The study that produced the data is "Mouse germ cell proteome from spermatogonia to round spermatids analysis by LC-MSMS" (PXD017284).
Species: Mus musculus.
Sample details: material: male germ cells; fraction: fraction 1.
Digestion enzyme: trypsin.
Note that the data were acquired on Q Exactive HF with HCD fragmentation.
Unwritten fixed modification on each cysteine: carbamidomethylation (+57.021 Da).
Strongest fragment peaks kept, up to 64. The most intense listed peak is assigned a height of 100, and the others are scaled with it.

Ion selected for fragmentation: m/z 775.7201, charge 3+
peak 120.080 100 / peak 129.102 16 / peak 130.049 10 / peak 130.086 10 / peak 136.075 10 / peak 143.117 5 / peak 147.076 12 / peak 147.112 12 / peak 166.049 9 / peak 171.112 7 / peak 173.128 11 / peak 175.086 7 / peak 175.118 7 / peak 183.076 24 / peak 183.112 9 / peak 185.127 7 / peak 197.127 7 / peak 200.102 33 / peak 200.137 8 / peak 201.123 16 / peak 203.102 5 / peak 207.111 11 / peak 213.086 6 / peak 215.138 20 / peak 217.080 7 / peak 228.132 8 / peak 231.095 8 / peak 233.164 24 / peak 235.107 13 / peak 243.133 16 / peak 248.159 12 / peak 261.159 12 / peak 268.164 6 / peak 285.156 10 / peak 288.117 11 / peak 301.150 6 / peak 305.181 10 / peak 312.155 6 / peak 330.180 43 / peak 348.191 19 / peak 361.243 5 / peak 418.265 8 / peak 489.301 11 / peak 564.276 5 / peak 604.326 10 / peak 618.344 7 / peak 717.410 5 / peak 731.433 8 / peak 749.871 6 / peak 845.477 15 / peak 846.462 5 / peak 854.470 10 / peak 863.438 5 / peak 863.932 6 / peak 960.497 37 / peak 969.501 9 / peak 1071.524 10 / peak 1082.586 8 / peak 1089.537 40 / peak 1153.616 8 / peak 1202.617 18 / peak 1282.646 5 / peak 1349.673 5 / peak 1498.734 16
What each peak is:
200.102 → b2
183.076 → b2-NH3
129.102 → y1-H2O
1498.734 → y14
201.123 → y4-NH3^2+
147.112 → y1
248.159 → y2
288.117 → int. TEG
285.156 → int. GIN
305.181 → y3
130.086 → y1-NH3
854.470 → y8
604.326 → y6
969.501 → y9
418.265 → y4
1082.586 → y10
1153.616 → y11
301.150 → b3
863.932 → y16^2+ 13C
749.871 → y14^2+
863.438 → y16^2+
717.410 → y7
Plausible peptides:
- AQTEGINISEEALN(deam)HLGEIGTK	0.99
Modifications: deamidation on N14
Formula: C98H161N27O38
Calculated monoisotopic mass: 2324.1496 Da
Error: -4.8 ppm
Share of listed intensity explained: 30%
Bonds covered: 14 of 21
Protein's organism: Mus musculus
Measured neutral mass: 2324.138 Da
Stretches of unproven order: A1-Q2, E4-I6, N7-I8, S9-E11, G17-E18